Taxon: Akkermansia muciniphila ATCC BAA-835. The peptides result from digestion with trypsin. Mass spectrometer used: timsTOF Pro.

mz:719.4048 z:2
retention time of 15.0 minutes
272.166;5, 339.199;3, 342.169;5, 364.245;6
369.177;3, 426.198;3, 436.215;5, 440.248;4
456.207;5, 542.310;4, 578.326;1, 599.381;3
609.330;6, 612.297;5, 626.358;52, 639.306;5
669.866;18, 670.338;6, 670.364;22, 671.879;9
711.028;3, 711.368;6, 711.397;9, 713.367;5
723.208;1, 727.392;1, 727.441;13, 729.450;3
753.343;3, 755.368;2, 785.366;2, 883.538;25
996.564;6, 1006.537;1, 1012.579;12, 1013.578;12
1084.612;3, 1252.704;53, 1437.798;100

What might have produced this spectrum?
1. VSPAAEGVEVVKPR: 0.99

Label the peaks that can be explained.
mz,ion
369.177,PAAE internal
426.198,PAAEG internal
542.310,y10++
612.297,b7
626.358,y12++
669.866,y13++
670.364,y13++ M+1
711.368,b8
727.441,y6
883.538,y8
1012.579,y9
1013.578,y9 M+1
1437.798,prec

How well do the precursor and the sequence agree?
The calculated m/z comes out at 719.4066, for an error of -2.6 ppm.

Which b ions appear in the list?
b7 and b8.